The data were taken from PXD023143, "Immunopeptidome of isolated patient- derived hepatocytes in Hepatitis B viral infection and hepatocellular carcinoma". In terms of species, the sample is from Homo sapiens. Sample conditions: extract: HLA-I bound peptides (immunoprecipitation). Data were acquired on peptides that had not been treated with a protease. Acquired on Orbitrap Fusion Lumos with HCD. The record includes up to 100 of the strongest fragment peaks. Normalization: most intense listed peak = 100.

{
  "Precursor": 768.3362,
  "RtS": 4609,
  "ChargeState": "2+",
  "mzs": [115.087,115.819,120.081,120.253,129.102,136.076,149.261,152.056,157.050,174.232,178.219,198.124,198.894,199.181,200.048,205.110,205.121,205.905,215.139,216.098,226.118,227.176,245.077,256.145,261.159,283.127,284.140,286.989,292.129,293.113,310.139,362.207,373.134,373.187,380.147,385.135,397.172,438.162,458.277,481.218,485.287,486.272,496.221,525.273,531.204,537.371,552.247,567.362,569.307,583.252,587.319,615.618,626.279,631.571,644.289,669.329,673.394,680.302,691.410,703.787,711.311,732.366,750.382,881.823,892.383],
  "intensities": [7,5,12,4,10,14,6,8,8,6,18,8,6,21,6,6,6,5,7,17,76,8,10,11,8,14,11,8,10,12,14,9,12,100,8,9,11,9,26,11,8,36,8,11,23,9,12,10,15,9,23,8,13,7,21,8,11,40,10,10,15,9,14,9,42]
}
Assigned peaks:
mz,ion
136.08,Y immonium
292.13,y2-H2O
293.11,y2-NH3
310.14,y2
373.13,int DEQ
380.15,y3-NH3
385.14,b4-H2O
397.17,y3
496.22,int PDPW
531.20,b5
583.25,y4
626.28,b6-H2O
644.29,b6
680.30,y5
711.31,int PDPWSQ
892.38,y7
Likeliest peptide: ASDEQIPDPWSQY
Posterior probability: 0.99
Modified residues: none
Share of listed intensity explained: 28%
Bonds covered: 6 of 12
Taxon: Homo sapiens
Measured neutral mass: 1534.658 Da
Order not shown by the fragments: A1-Q5, P7-D8, Q12-Y13